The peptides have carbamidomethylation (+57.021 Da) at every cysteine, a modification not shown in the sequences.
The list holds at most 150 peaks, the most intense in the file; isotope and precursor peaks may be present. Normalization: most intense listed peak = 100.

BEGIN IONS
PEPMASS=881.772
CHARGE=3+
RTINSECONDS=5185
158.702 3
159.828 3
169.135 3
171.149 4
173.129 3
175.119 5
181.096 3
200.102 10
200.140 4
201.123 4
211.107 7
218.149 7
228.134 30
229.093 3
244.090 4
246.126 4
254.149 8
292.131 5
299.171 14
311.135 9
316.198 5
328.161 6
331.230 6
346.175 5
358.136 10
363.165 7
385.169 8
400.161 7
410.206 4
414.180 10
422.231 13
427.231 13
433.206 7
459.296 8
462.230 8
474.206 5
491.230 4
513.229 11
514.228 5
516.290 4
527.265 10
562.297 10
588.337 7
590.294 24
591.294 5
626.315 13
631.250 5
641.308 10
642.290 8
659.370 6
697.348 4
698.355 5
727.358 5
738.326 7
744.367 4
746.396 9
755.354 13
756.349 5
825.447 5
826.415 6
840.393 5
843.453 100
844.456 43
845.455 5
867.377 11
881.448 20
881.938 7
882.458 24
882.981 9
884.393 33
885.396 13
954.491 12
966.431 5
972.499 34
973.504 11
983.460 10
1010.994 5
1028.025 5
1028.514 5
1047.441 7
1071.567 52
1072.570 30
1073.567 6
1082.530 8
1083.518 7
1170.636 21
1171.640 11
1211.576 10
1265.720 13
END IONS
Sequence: VQAQYPGVCINNEVVEPSAEQIAK
Probability correct: 99%
Calculated monoisotopic mass: 2642.3010 Da | Bond coverage: 15 of 23 | Organism: Homo sapiens | Order not fixed by the main ion series: V1-Q2, P6-G7, V8-E13, A23-K24
Annotated peaks: 200.102 = int QA; 200.140 = a2; 201.123 = y2-NH3; 211.107 = b2-NH3; 218.149 = y2; 228.134 = b2; 229.093 = int NN; 254.149 = int PGV; 292.131 = int QY; 299.171 = b3; 328.161 = int QAQ; 331.230 = y3; 358.136 = int NNE; 363.165 = int AQY; 385.169 = int EPSA; 410.206 = b4-NH3; 414.180 = int PGVC; 422.231 = y8^2; 427.231 = b4; 459.296 = y4; 513.229 = int PSAEQ; 514.228 = int PSAEQ iso1; 527.265 = int PGVCI; 562.297 = a5; 588.337 = y5; 590.294 = b5; 591.294 = b5 iso1; 626.315 = int PSAEQI; 641.308 = int PGVCIN; 659.370 = y6; 698.355 = y13-H2O^2; 744.367 = b7; 746.396 = y7; 825.447 = y8-H2O; 826.415 = b8-NH3; 843.453 = y8; 844.456 = y8 iso1; 845.455 = y8 iso2; 954.491 = y9-H2O; 972.499 = y9; 973.504 = y9 iso1; 1071.567 = y10; 1072.570 = y10 iso1; 1073.567 = y10 iso2; 1170.636 = y11; 1171.640 = y11 iso1

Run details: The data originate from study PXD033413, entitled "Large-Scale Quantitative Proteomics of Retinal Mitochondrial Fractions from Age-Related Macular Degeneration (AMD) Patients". Derived from Homo sapiens. Sample details: material: retinal pigment epithelium, organelle-enriched fraction; clinical group: early AMD (Minnesota Grading System stage 2). For digestion, trypsin was used. Instrument: Orbitrap Fusion Lumos.